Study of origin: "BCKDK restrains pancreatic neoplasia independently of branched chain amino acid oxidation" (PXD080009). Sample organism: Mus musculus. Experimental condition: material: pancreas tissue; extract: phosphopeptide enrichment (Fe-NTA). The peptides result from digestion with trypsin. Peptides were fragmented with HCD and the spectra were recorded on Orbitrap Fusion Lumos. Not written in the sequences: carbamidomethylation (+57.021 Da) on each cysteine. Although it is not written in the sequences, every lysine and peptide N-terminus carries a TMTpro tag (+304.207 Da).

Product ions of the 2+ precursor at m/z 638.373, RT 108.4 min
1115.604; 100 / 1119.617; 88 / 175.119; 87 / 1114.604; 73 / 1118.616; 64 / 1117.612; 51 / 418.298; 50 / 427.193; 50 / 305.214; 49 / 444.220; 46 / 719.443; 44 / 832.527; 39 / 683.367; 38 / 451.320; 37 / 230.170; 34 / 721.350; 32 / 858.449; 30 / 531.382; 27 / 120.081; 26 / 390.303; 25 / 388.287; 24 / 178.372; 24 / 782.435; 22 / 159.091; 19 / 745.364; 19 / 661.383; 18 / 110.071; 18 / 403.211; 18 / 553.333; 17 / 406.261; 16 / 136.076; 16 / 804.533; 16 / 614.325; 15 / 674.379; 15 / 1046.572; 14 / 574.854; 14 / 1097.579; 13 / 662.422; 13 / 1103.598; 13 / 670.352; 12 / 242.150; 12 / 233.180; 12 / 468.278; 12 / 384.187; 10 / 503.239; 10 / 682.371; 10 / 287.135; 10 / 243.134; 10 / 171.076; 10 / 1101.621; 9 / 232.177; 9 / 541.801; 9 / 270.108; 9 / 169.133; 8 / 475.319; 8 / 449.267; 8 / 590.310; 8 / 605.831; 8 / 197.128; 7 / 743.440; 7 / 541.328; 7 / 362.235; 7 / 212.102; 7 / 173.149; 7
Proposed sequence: LLMGIPGDR
Probability correct: 99%
PTMs: only the fixed ones
Calculated mass: 1274.7341 Da
Explained intensity: 34%
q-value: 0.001
Protein match: UV excision repair protein RAD23 homolog B (Rad23b, P54728)
Location: 225-233
Termini: one end was not made by the enzyme
Residues the ladder does not order: P6-D8
Identified fragments:
1115.604; 100 (unassigned) / 1119.617; 88 (unassigned) / 175.119; 87 (y(1)) / 1114.604; 73 (unassigned) / 1118.616; 64 (unassigned) / 1117.612; 51 (unassigned) / 418.298; 50 (b(1)) / 427.193; 50 (y(4)-NH3) / 305.214; 49 (intact tag) / 444.220; 46 (y(4)) / 719.443; 44 (b(4)) / 832.527; 39 (b(5)) / 683.367; 38 (unassigned) / 451.320; 37 (unassigned) / 230.170; 34 (unassigned) / 721.350; 32 (unassigned) / 858.449; 30 (y(8)) / 531.382; 27 (b(2)) / 120.081; 26 (unassigned) / 390.303; 25 (a(1)) / 388.287; 24 (unassigned) / 178.372; 24 (unassigned) / 782.435; 22 (unassigned) / 159.091; 19 (unassigned) / 745.364; 19 (y(7)) / 661.383; 18 (unassigned) / 110.071; 18 (unassigned) / 403.211; 18 (unassigned) / 553.333; 17 (unassigned) / 406.261; 16 (unassigned) / 136.076; 16 (unassigned) / 804.533; 16 (a(5)) / 614.325; 15 (y(6)) / 674.379; 15 (unassigned) / 1046.572; 14 (unassigned) / 574.854; 14 (unassigned) / 1097.579; 13 (unassigned) / 662.422; 13 (b(3)) / 1103.598; 13 (unassigned) / 670.352; 12 (unassigned) / 242.150; 12 (unassigned) / 233.180; 12 (unassigned) / 468.278; 12 (unassigned) / 384.187; 10 (unassigned) / 503.239; 10 (unassigned) / 682.371; 10 (unassigned) / 287.135; 10 (unassigned) / 243.134; 10 (unassigned) / 171.076; 10 (unassigned) / 1101.621; 9 (b(8)) / 232.177; 9 (unassigned) / 541.801; 9 (unassigned) / 270.108; 9 (internal PGD) / 169.133; 8 (unassigned) / 475.319; 8 (unassigned) / 449.267; 8 (unassigned) / 590.310; 8 (unassigned) / 605.831; 8 (unassigned) / 197.128; 7 (unassigned) / 743.440; 7 (unassigned) / 541.328; 7 (unassigned) / 362.235; 7 (unassigned) / 212.102; 7 (unassigned) / 173.149; 7 (unassigned)